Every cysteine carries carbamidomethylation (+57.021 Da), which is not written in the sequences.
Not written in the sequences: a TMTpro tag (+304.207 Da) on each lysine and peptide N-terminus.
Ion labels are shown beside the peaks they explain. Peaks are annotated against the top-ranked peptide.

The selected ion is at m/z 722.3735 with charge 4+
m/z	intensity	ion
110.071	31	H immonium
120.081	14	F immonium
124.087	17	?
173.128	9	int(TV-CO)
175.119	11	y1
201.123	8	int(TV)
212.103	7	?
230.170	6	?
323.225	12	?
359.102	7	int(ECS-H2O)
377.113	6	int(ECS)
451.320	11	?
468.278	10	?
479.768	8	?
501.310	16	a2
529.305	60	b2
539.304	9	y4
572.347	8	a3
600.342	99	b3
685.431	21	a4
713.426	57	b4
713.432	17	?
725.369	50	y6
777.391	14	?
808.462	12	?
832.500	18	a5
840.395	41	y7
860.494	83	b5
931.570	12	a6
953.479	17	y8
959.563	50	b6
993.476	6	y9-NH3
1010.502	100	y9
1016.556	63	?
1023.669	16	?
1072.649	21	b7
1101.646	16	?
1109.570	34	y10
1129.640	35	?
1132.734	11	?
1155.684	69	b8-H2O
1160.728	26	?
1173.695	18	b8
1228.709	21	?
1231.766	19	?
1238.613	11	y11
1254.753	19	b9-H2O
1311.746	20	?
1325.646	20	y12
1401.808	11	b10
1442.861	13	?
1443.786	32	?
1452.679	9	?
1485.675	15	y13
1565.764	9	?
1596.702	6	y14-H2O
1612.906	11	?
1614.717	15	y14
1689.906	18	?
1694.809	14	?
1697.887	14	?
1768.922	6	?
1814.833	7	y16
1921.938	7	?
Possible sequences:
- SHAIFVITVECSEVGLDGENHIR, probability 99%
Modifications: only the fixed ones; Calculated monoisotopic mass: 2885.4666 Da; Precursor error: -0.6 ppm; Backbone bonds with an ion: 18 of 22; Protein: Kinesin-like protein (Kif3b, A0ABK0LAF7); Protein positions: 215-237; Protein's organism: Rattus norvegicus

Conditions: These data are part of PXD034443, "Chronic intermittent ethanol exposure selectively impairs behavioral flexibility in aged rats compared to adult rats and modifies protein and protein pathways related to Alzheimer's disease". The sample material stems from Rattus norvegicus. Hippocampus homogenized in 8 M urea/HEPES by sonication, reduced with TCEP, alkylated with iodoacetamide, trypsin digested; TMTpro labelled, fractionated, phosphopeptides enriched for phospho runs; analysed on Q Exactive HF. Protease: trypsin. Mass spectrometer: Q Exactive HF.